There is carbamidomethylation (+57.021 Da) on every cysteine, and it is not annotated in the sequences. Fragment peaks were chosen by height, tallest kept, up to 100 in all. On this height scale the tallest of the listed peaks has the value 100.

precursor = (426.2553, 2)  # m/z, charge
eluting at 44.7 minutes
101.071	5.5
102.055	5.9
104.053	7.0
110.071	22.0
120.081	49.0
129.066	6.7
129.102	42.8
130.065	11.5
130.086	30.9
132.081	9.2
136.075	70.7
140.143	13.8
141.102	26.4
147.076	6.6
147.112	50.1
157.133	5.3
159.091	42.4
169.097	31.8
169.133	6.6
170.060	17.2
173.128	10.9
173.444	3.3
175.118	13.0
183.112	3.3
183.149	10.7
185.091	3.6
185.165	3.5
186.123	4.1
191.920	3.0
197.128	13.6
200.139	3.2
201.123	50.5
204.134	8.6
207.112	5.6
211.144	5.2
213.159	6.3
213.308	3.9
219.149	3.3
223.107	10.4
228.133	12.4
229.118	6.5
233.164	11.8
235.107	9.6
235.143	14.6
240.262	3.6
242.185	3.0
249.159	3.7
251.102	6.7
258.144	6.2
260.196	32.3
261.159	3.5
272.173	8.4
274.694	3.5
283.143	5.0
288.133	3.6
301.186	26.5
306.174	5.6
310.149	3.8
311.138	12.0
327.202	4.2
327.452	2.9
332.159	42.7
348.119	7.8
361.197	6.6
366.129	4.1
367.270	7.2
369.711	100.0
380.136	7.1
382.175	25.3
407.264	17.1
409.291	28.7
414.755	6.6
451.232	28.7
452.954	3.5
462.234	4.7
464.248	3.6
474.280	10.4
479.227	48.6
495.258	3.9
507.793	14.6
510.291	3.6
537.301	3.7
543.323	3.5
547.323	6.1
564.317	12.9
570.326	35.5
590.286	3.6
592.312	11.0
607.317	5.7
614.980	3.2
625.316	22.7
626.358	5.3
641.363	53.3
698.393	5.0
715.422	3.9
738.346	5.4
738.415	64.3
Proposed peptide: IPAYFIK
Confidence: very strong, 99%
PTMs: none; Monoisotopic mass: 850.4953 Da; Bond coverage: 6 of 6; Protein: Valine--tRNA ligase (LOC116300703, A0A6P8IFF6); Order not shown by the fragments: none
Ions assigned:
147.112: y1
260.196: y2
407.264: y3
570.326: y4
641.363: y5
738.415: y6
369.711: y6++
211.144: b2
592.312: b5
129.102: y1-H2O
130.086: y1-NH3
242.185: y2-H2O
361.197: y6-NH3++
183.149: a2
564.317: a5
332.159: internal-PAY
382.175: internal-AYF
479.227: internal-PAYF
495.258: internal-AYFI
120.081: F immonium
136.075: Y immonium

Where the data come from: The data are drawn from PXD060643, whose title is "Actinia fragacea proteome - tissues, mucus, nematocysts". The specimen is from Actinia fragacea. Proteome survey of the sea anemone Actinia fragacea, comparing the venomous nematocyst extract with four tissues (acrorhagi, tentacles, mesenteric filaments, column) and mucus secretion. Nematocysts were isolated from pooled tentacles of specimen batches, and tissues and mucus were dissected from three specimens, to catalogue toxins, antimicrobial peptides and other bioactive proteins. Sample conditions: material: nematocysts; extract: SDT buffer protein extract, trypsin digest. Peptides were generated by digestion with trypsin. MS used: Q Exactive HF.